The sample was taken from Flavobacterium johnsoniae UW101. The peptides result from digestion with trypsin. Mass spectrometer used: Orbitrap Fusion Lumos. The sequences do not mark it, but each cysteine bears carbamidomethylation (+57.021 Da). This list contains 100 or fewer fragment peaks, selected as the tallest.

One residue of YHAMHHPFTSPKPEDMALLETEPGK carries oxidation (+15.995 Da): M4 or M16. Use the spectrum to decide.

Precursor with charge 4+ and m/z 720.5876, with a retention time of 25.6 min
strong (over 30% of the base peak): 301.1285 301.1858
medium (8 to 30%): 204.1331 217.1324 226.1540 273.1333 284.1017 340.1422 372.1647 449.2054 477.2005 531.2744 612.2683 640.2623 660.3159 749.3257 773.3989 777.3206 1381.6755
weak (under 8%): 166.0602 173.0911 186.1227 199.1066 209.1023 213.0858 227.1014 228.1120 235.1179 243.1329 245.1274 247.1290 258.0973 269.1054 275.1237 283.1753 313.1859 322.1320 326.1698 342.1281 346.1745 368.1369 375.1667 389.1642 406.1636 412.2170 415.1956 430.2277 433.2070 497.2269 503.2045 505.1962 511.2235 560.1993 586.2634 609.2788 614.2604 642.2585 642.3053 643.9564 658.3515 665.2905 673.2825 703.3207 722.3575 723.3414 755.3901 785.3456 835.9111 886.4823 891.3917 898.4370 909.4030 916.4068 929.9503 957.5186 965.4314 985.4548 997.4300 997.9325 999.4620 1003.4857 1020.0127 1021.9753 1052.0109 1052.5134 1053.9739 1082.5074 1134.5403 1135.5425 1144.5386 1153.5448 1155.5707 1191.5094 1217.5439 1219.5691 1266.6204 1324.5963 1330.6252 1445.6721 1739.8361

Modification at M16 explains b5 at 640.2623, b6 at 777.3206 and y13 at 1445.6721; modification at M4 does not. The position is M16, as in YHAMHHPFTSPKPEDM(ox)ALLETEPGK.

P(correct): 0.99
Fragment annotation: 204.1331 = y2, 301.1858 = y3, 430.2277 = y4, 531.2744 = y5, 660.3159 = y6, 773.3989 = y7, 886.4823 = y8, 957.5186 = y9, 1445.6721 = y13, 723.3414 = y13^2, 835.9111 = y15^2, 929.9503 = y17^2, 1003.4857 = y18^2, 1052.0109 = y19^2, 301.1285 = b2, 372.1647 = b3, 503.2045 = b4, 640.2623 = b5, 777.3206 = b6, 389.1642 = b6^2, 511.2235 = b8^2, 997.4300 = b17^2, 665.2905 = b17^3, 1053.9739 = b18^2, 186.1227 = y2-H2O, 283.1753 = y3-H2O, 412.2170 = y4-H2O, 642.3053 = y6-H2O, 755.3901 = y7-H2O, 1381.6755 = y13-CH4SO, 1739.8361 = y16-H2O, 1020.0127 = y19-CH4SO^2, 1191.5094 = b10-H2O, 273.1333 = a2, 612.2683 = a5, 749.3257 = a6, 199.1066 = int(PE-CO), 209.1023 = int(HA), 217.1324 = int(PF-CO), 226.1540 = int(PK), 227.1014 = int(PE), 235.1179 = int(HP), 243.1329 = int(LE), 245.1274 = int(PF), 247.1290 = int(HH-CO), 269.1054 = int(MH), 275.1237 = int(HH), 313.1859 = int(SPK), 340.1422 = int(HAM), 342.1281 = int(PED), 346.1745 = int(PFT), 406.1636 = int(MHH), 433.2070 = int(PFTS), 477.2005 = int(HAMH), 560.1993 = int(PEDM(ox)A), 658.3515 = int(PFTSPK), 673.2825 = int(PEDM(ox)AL), 997.9325 = b17^2 isotope, 1052.5134 = y19^2 isotope